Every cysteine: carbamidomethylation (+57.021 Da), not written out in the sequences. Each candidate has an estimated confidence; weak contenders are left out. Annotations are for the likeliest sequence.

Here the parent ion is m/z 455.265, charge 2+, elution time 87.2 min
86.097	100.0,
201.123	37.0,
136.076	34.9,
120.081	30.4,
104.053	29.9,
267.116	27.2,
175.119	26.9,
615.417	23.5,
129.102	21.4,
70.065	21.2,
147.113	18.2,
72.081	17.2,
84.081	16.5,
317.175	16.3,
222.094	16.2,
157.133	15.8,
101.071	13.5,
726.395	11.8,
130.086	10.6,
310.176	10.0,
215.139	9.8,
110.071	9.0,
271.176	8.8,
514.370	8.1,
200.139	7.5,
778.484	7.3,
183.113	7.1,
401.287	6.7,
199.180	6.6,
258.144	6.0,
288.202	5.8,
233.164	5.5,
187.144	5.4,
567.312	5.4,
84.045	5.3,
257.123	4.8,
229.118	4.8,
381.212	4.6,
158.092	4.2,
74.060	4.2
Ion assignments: Imm-L/I at 86.097, Imm-Y at 136.076, Imm-M at 104.053, a2 at 267.116, y1 at 175.119, y5 at 615.417, internal TL at 215.139, y2-NH3 at 271.176, y4 at 514.370, y6 at 778.484, y3 at 401.287, y2 at 288.202, internal TL-CO at 187.144, y1-NH3 at 158.092, Imm-T at 74.060
Best candidate: MYTLIIR
Conf.: 99%
Elemental formula: C42H72N10O10S; Theoretical neutral mass: 908.5154 Da; Matched intensity: 48%; Cleavages seen: 6 of 6; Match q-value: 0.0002; Protein: 26S proteasome regulatory subunit RPN3 (G4LV41); Position in protein: 253-259; Species: Schistosoma mansoni; Precursor neutral mass: 908.515 Da

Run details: The sample derives from Schistosoma mansoni. Sample conditions: material: male posterior third (back end); time: adult, 45 days after mouse infection; sex: male. Enzyme used for proteolysis: trypsin.